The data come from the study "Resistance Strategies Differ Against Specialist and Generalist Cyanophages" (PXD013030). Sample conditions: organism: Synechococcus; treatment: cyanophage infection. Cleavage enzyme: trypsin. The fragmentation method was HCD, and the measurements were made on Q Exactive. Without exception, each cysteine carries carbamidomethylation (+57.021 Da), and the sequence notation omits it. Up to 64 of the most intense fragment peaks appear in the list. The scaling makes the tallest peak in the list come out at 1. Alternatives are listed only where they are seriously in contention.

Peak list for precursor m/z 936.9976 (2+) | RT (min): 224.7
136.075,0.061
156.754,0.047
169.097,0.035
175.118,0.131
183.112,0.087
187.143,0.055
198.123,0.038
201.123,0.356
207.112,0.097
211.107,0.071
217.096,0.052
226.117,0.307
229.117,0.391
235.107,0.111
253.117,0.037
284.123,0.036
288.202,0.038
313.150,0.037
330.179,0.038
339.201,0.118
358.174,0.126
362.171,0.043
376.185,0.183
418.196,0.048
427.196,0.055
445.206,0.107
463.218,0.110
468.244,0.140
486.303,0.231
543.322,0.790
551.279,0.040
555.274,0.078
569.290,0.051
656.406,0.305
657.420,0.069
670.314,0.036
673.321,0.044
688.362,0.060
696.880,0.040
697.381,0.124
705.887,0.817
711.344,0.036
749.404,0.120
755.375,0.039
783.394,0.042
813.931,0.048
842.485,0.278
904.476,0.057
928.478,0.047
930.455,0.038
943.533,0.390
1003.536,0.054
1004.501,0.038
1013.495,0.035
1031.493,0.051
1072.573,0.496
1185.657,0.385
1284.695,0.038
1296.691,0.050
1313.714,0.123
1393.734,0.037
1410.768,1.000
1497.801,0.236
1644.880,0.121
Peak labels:
| m/z | ion |
|---|---|
| 175.118 | y1+ +R |
| 288.202 | y2+ +L |
| 486.303 | y4+ +PT |
| 543.322 | y5+ +G |
| 656.406 | y6+ +L |
| 842.485 | y7+ +W |
| 943.533 | y8+ +T |
| 1072.573 | y9+ +E |
| 1185.657 | y10+ +L |
| 1313.714 | y11+ +Q |
| 1410.768 | y12+ +P |
| 705.887 | y12++ |
| 1497.801 | y13+ +S |
| 749.404 | y13++ |
| 1644.880 | y14+ +F |
| 229.117 | b2+ +EV |
| 376.185 | b3+ +F |
| 463.218 | b4+ +S |
| 930.455 | b8+ |
| 1031.493 | b9+ +T |
| 1296.691 | y11-NH3+ |
| 1393.734 | y12-NH3+ |
| 696.880 | y12-H2O++ |
| 697.381 | y12-NH3++ |
| 813.931 | y14-H2O++ |
| 211.107 | b2-H2O+ |
| 358.174 | b3-H2O+ |
| 445.206 | b4-H2O+ |
| 670.314 | b6-H2O+ |
| 783.394 | b7-H2O+ |
| 1013.495 | b9-H2O+ |
| 201.123 | a2+ |
| 928.478 | prec-NH3++ |
| 198.123 | internal PQ-CO |
| 207.112 | internal FS-CO |
| 217.096 | internal FS-H2O |
| 226.117 | internal PQ |
| 235.107 | internal FS |
| 313.150 | internal SPQ |
| 339.201 | internal PQL |
| 468.244 | internal PQLE |
| 569.290 | internal PQLET |
Peptide call: EVFSPQLETWLGPTLR (confidence 99%)
Modifications: none
Molecular formula: C87H133N21O25
Explained intensity: 88%
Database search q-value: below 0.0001